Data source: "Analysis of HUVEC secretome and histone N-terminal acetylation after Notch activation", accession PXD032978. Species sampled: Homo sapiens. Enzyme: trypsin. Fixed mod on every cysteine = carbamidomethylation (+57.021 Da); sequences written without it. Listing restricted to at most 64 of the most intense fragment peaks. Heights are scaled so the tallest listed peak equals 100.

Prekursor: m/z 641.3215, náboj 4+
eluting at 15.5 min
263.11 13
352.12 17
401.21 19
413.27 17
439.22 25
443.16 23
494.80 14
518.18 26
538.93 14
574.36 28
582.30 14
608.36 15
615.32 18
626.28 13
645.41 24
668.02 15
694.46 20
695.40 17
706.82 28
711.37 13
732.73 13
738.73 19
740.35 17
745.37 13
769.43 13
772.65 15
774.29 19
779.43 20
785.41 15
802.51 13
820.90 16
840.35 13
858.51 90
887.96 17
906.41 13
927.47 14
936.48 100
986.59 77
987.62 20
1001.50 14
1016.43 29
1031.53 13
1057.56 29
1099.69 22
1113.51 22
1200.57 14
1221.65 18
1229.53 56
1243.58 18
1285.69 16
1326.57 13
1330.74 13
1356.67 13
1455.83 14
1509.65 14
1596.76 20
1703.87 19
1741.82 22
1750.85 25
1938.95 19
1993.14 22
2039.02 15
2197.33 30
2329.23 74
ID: SFDVNKPGCEVDDLKGGVAGGSILK (very likely)
Modified residues: only the fixed ones
Formula: C110H180N30O38S
Intensity explained: 29%
Peak identities:
574.36 → y6
645.41 → y7
858.51 → y10
986.59 → y11
1099.69 → y12
779.43 → y16++
887.96 → y18++
936.48 → y19++
1057.56 → y21++
927.47 → y19-H2O++